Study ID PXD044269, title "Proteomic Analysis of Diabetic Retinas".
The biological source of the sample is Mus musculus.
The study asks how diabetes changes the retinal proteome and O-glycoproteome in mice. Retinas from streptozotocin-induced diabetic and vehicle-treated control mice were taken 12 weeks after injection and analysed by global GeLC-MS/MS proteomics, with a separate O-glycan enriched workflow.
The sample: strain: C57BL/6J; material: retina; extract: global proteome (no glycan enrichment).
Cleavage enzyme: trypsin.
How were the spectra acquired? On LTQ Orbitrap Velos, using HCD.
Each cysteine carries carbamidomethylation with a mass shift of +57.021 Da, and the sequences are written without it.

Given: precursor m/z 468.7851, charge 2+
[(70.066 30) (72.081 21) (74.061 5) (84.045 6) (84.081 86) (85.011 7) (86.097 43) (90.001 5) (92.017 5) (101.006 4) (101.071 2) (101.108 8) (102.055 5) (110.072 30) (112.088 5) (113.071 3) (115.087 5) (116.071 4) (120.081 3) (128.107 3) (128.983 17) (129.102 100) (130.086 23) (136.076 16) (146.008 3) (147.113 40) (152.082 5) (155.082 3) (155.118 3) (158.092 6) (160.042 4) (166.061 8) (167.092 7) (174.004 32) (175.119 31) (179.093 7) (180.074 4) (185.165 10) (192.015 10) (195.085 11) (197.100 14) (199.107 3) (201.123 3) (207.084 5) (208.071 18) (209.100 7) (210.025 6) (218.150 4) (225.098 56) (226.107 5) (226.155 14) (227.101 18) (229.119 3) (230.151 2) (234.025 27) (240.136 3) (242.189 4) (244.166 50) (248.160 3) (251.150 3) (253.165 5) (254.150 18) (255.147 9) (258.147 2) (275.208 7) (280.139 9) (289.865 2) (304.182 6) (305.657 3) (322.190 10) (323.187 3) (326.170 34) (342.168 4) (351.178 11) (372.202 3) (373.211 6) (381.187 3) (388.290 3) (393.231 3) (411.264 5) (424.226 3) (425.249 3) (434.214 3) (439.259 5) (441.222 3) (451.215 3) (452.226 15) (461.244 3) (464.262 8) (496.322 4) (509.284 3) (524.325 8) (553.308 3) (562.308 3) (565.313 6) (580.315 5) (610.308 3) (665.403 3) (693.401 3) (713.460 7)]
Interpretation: KTAAHAIPK (0.95)
Chemical formula: C42H73N13O11
Theoretical neutral mass: 935.5553 Da
Error: +0.4 ppm
Protein match: AP-3 complex subunit beta-2 (Ap3b2, Q9JME5)
Protein positions: 163-171
Protein's organism: Mus musculus
Observed mass: 935.556 Da
Order not shown by the fragments: K1-T2, A3-H5
Peak annotations: imm P 70.066, imm T 74.061, imm K-NH3 84.081, imm L/I 86.097, a1 101.108, imm H 110.072, y1-H2O 129.102, y1-NH3 130.086, y1 147.113, y2-H2O 226.155, b2 230.151, y2 244.166, b5²⁺ 255.147, int(AAH) 280.139, int(HAI) 322.190, int(AAHA) 351.178, int(TAAH) 381.187, y4-NH3 411.264, b5 509.284, b6-H2O 562.308, b6 580.315, b7 693.401